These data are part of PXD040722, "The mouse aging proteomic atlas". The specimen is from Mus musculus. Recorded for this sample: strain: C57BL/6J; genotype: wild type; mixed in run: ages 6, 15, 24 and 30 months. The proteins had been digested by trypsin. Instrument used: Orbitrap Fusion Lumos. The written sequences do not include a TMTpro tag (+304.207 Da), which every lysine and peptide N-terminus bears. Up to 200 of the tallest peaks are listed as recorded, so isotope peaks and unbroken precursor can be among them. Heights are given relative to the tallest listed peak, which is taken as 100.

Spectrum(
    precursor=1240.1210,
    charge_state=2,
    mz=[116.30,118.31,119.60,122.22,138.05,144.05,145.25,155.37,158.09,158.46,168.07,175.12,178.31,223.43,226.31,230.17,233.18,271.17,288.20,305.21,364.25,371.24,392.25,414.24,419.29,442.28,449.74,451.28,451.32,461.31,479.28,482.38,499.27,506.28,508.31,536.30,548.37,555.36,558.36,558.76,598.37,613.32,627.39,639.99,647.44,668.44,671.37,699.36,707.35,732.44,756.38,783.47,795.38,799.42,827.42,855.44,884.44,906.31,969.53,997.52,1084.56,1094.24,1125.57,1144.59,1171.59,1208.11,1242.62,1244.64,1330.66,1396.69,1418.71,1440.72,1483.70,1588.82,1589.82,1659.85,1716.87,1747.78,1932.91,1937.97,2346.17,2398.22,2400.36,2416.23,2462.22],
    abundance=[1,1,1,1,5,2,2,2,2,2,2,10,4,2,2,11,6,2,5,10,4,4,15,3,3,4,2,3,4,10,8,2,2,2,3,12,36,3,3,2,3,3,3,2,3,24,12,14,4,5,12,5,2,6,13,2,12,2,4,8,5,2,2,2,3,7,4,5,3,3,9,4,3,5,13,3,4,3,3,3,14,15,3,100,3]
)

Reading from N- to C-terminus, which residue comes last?
The residue is arginine (R).

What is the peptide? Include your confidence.
SSGYGAGLSSASSSEDILAM(+15.99)LR 99%

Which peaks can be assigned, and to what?
* 175.12 = y1
* 288.20 = y2
* 506.28 = y4
* 732.44 = y6
* 392.25 = b1
* 479.28 = b2
* 536.30 = b3
* 699.36 = b4
* 756.38 = b5
* 827.42 = b6
* 884.44 = b7
* 997.52 = b8
* 1084.56 = b9
* 1171.59 = b10
* 1242.62 = b11
* 1747.78 = b16
* 158.09 = y1-17
* 271.17 = y2-17
* 371.24 = y3-64
* 442.28 = y4-64
* 555.36 = y5-64
* 668.44 = y6-64
* 783.47 = y7-64
* 1244.64 = y12-64
* 1418.71 = y14-64
* 1588.82 = y16-64
* 1659.85 = y17-64
* 1716.87 = y18-64
* 364.25 = a1
* 451.28 = a2
* 508.31 = a3
* 671.37 = a4
* 799.42 = a6
* 969.53 = a8
* 1208.11 = parent-64(2+)
* 305.21 = intact tag

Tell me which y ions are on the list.
y1, y2, y4 and y6.

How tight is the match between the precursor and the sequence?
The mass error is +1.7 ppm, as the calculated m/z is 1240.1189.